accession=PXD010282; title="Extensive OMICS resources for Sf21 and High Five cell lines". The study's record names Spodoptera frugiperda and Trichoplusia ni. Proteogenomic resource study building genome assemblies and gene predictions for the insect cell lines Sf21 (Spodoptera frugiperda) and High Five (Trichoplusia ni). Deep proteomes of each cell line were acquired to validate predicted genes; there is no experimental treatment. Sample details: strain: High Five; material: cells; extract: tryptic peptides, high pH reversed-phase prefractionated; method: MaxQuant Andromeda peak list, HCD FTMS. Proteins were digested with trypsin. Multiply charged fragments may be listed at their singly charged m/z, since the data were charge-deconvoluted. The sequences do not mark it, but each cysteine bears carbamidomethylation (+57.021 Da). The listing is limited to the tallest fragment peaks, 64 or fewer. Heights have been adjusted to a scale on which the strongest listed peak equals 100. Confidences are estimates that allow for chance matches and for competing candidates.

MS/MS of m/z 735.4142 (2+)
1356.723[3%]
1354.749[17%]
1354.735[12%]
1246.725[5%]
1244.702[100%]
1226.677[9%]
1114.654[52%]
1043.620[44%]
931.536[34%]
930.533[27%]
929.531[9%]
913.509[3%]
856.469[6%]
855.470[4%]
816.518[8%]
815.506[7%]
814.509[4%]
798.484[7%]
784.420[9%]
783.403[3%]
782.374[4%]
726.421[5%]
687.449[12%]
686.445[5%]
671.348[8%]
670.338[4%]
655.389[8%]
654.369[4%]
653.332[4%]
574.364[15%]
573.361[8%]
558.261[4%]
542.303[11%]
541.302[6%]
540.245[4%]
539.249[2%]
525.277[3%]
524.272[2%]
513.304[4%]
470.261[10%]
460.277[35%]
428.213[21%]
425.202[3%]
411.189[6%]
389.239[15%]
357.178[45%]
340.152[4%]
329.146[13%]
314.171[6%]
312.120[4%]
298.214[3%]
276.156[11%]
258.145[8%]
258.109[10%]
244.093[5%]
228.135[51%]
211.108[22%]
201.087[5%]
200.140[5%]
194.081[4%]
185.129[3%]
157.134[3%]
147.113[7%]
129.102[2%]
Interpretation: VQEAIDQLLALEK
ID confidence: secure
Modified residues: none; Elemental formula: C65H112N16O22; Calculated monoisotopic mass: 1468.8137 Da; Error: +0.1 ppm; Share of listed intensity explained: 39%; Bond coverage: 11 of 12; Precursor neutral mass: 1468.814 Da; Residues the ladder does not order: V1-Q2
Assignments: 129.102 [y1-H2O]; 147.113 [y1]; 200.140 [a2]; 211.108 [b2-NH3]; 228.135 [b2]; 258.145 [y2-H2O]; 276.156 [y2]; 298.214 [LLA internal]; 314.171 [EAI internal]; 329.146 [QEA internal]; 340.152 [b3-NH3]; 357.178 [b3]; 389.239 [y3]; 411.189 [b4-NH3]; 428.213 [b4]; 460.277 [y4]; 470.261 [IDQL internal]; 513.304 [y9-NH3++]; 524.272 [b5-NH3]; 541.302 [b5]; 573.361 [y5]; 686.445 [y6]; 814.509 [y7]; 929.531 [y8]